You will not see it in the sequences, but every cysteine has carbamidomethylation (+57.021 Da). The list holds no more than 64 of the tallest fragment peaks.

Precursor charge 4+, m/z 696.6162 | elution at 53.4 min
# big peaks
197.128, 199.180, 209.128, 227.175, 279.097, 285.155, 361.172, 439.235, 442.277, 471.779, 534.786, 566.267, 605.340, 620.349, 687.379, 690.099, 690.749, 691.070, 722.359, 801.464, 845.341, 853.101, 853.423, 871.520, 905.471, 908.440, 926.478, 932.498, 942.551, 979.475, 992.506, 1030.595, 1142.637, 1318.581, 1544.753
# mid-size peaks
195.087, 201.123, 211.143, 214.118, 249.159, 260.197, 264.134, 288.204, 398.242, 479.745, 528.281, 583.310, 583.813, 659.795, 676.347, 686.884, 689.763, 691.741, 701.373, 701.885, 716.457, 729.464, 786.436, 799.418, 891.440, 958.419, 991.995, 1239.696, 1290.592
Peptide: IIMEYLDERFPHPPLMPVYPVAR - good
Modified residues: none | Elemental formula: C131H199N31O32S2 | Explained intensity: 38%
Annotated peaks:
199.18 a2
227.18 b2
439.24 int(PPLM)
442.28 y4
605.34 y5
620.35 y11^2+
687.38 y6-17
701.37 int(PLMPVY)
801.46 y7
853.10 y21^3+
926.48 b15^2+
932.50 y8
992.00 b16^2+
1142.64 y10
1239.70 y11
1544.75 b12

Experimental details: The proteins were cleaved with trypsin. Fragmentation used: HCD.